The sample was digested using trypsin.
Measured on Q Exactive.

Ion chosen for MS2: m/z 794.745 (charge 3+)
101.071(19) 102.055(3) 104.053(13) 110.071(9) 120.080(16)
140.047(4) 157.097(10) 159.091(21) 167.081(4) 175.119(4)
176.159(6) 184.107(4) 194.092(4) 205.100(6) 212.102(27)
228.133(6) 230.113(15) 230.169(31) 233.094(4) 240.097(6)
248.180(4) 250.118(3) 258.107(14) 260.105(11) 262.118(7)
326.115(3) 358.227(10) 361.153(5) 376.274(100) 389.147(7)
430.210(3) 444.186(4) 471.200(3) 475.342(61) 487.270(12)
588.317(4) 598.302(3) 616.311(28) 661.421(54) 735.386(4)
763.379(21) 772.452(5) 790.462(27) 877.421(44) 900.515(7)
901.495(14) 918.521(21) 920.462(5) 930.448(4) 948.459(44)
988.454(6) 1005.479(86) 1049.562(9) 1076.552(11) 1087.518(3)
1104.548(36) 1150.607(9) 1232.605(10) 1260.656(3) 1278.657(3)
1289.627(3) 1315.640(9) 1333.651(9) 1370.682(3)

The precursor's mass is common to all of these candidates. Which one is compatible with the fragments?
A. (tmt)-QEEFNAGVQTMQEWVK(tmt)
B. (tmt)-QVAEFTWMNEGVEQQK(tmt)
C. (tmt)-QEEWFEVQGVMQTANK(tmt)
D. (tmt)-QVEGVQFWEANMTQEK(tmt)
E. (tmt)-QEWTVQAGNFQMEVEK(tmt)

A, that is, (tmt)-QEEFNAGVQTMQEWVK(tmt). The number of matched b and y ions is 18 for A, 2 for B, 5 for C, 2 for D and 3 for E.

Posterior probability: 99%
Explained peaks:
Q immonium	101.071
E immonium	102.055
M immonium	104.053
F immonium	120.080
internal-GV	157.097
W immonium	159.091
internal-TM-CO	205.100
internal-QT-H2O	212.102
internal-VQ	228.133
internal-QT	230.113
intact tag	230.169
internal-TM	233.094
internal-QE-H2O	240.097
internal-QE	258.107
internal-MQ	260.105
internal-FN	262.118
b1+	358.227
internal-QTM	361.153
y1+	376.274
internal-MQE	389.147
internal-QEW	444.186
y2+	475.342
b2+	487.270
a3+	588.317
b3-H2O+	598.302
b3+	616.311
y3+	661.421
a4+	735.386
b4+	763.379
y4-H2O+	772.452
y4+	790.462
b5+	877.421
y5-H2O+	900.515
y5-NH3+	901.495
y5+	918.521
a6+	920.462
b6-H2O+	930.448
b6+	948.459
b7-NH3+	988.454
b7+	1005.479
y6+	1049.562
a8+	1076.552
b8-NH3+	1087.518
b8+	1104.548
y7+	1150.607
b9+	1232.605
y8-H2O+	1260.656
y8+	1278.657
b10-H2O+	1315.640
b10+	1333.651